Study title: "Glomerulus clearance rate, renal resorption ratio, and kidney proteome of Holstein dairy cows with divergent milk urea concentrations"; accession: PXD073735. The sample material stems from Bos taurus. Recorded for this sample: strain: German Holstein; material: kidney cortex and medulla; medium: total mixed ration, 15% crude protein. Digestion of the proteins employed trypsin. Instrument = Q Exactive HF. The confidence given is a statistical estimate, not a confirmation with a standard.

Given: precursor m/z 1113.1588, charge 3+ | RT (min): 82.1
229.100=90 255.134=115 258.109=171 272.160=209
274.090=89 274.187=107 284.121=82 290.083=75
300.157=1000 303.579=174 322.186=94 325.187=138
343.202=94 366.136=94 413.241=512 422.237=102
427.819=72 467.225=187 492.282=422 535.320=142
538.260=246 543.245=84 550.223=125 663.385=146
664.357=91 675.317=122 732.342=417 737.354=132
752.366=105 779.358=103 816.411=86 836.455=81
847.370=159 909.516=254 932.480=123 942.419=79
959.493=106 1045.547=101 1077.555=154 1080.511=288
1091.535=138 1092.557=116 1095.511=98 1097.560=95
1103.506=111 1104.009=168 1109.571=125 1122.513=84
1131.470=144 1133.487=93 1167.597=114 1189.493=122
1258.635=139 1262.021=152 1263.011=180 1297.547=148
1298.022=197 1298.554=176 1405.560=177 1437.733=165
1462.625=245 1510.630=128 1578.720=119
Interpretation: DAILLTDAFDFTDQCLNSALGCYDGHAYER (90%)
PTMs: none; Elemental formula: C145H213N37O50S2; Matched intensity: 33%; Cleavages seen: 10 of 29; Protein: Acyl-coenzyme A oxidase (ACOX2, A0AAA9TCA5); Position in protein: 620-649; Protein's organism: Bos taurus; Residues whose order the peaks leave open: D1-I3, L5-D7, D10-Y23, Y28-R30
Peak assignments: 272.160 -> a3 | 300.157 -> b3 | 413.241 -> b4 | 467.225 -> y3 | 538.260 -> y4 | 675.317 -> y5 | 732.342 -> y6 | 847.370 -> y7 | 1189.493 -> y21++ | 1263.011 -> y22++ | 1298.554 -> y23++